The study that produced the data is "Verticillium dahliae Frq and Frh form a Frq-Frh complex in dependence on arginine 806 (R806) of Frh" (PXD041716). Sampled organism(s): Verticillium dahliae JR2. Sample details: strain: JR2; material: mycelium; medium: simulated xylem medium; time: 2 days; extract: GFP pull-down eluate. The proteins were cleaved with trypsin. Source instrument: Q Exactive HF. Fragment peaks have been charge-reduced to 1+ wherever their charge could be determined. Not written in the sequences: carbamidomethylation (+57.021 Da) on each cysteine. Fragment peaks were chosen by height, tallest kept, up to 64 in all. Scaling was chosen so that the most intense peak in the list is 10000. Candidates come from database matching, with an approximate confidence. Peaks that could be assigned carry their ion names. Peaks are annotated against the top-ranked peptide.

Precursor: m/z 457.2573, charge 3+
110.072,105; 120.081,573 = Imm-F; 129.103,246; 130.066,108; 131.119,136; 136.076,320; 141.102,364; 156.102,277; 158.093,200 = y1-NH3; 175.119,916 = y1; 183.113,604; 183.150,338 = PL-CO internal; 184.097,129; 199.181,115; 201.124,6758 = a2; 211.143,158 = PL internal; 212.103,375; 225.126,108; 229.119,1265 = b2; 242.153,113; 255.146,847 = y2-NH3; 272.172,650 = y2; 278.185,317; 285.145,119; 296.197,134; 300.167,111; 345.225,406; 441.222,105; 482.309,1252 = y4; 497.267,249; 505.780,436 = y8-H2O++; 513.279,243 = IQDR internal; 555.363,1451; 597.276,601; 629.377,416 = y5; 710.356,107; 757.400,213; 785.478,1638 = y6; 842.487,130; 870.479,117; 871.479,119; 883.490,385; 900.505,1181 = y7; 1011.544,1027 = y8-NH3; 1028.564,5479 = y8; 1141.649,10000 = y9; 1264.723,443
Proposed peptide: DLIQDRFPLPR (very high)
Modifications: none
Elemental formula: C62H100N18O17
Calculated mass: 1368.7514 Da
Mass error: -1.0 ppm
Matched intensity: 81%
Bonds covered: 8 of 10
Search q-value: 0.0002
Measured neutral mass: 1368.750 Da